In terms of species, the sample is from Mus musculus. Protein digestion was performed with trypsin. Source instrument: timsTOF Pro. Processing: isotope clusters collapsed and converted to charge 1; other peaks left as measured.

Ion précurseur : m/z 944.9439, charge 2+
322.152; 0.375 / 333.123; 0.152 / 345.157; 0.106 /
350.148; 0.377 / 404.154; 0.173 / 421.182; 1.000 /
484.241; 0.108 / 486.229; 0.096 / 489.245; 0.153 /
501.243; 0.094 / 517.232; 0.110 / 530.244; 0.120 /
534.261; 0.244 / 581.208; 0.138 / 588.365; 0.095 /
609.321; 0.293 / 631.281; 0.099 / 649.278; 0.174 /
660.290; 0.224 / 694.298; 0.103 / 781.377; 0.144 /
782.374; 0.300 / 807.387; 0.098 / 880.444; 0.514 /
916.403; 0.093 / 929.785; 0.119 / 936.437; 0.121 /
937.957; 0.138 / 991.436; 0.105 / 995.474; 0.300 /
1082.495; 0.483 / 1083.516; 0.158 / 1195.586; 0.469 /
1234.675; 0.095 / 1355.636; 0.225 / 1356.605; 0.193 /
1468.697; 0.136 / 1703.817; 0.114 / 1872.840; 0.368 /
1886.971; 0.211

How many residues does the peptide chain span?
Residues: 16.

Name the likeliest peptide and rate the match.
  WYAIC[Carbamidomethyl]ISDVGDYEGIK [0.99]

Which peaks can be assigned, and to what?
421.18: b3+, 880.44: y8+, 1082.50: y10+, 1195.59: y11+, 350.15: b2+, 322.15: a2+, 995.47: y9+, 609.32: y5+, 534.26: b4+, 1355.64: y12+, 781.38: y7+, 1468.70: y13+, 936.44: p-NH3++, 345.16: int AIC[Carbamidomethyl], 991.44: b8-H2O+, 694.30: b5+, 807.39: b6+

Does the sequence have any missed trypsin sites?
Missed cleavages: none.